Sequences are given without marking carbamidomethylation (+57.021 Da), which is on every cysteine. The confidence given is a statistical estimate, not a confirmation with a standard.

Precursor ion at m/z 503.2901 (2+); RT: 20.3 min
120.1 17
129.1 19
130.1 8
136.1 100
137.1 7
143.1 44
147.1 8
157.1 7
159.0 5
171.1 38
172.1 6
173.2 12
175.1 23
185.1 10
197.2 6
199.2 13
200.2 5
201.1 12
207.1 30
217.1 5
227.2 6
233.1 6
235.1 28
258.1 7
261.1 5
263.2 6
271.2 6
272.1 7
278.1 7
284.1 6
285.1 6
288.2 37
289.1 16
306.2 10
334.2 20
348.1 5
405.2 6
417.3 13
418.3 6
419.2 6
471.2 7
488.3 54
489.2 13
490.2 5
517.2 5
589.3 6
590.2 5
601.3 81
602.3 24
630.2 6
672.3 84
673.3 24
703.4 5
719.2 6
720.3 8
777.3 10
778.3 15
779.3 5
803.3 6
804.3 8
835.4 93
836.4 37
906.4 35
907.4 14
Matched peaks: 175.1 = y1, 288.2 = y2, 417.3 = y3, 488.3 = y4, 601.3 = y5, 672.3 = y6, 835.4 = y7, 906.4 = y8, 171.1 = b2, 334.2 = b3, 405.2 = b4, 589.3 = b6, 157.1 = y1-18, 271.2 = y2-17, 471.2 = y4-17, 143.1 = a2, 306.2 = a3, 136.1 = imm. Y, 489.2 = y4 iso1, 602.3 = y5 iso1, 673.3 = y6 iso1, 836.4 = y7 iso1, 907.4 = y8 iso1
ID: VAYALAEIR, very strong
PTMs: none
Elemental formula: C46H76N12O13
Mass error: +0.2 ppm
Backbone bonds with an ion: 8 of 8
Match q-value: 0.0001
Protein: Quaking related 58E-2, isoform A (qkr58E-2, Q9W254)
Location: 215-223
Species: Drosophila melanogaster

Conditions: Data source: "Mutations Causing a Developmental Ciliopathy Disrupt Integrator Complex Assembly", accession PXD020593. The study's record names Drosophila melanogaster and Homo sapiens. The sample: strain: S2. The proteins underwent trypsin digestion. Instrument used: Orbitrap Fusion. MS2 resolution: low (0.5 m/z tolerance).